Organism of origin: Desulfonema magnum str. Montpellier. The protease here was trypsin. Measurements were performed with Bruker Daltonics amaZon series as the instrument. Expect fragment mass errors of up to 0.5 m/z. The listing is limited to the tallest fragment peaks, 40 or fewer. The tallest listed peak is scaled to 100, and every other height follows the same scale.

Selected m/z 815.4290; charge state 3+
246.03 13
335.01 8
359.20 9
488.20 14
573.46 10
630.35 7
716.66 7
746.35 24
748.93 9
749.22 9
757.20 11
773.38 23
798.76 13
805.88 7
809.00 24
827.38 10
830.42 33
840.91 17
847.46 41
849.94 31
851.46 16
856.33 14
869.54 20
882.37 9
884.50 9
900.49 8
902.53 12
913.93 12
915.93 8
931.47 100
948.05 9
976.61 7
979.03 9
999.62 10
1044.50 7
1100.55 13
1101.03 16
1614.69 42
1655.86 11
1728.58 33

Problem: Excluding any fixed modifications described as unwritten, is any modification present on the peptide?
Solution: The answer is no.

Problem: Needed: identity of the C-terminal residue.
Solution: Arginine, symbol R.

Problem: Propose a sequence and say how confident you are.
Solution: GILDDTMTPLELTITGGDIEIAR [0.99]

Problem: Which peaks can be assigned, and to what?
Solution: y9 at 931.47 | b15 at 1614.69 | b8 at 847.46 | y8 at 830.42 | b17 at 1728.58 | y16 2+ at 849.94 | b7 at 746.35 | y7 at 773.38 | y16-H2O 2+ at 840.91 | y4 at 488.20 | b21 2+ at 1100.55 | y2 at 246.03 | b18-H2O 2+ or b18-NH3 2+ at 913.93 | b14 2+ at 757.20 | b16-H2O 2+ at 827.38 | y11 2+ at 573.46 | y3 at 359.20 | b19 2+ at 979.03 | y17 2+ at 915.93 | y6 at 716.66 | y10 at 1044.50 | y12 2+ at 630.35

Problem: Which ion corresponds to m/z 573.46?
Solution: For m/z 573.46, the assignment is y11 2+: the last 11 residues (TITGGDIEIAR), charge 2+.

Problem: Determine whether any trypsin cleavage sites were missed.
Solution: No missed cleavages.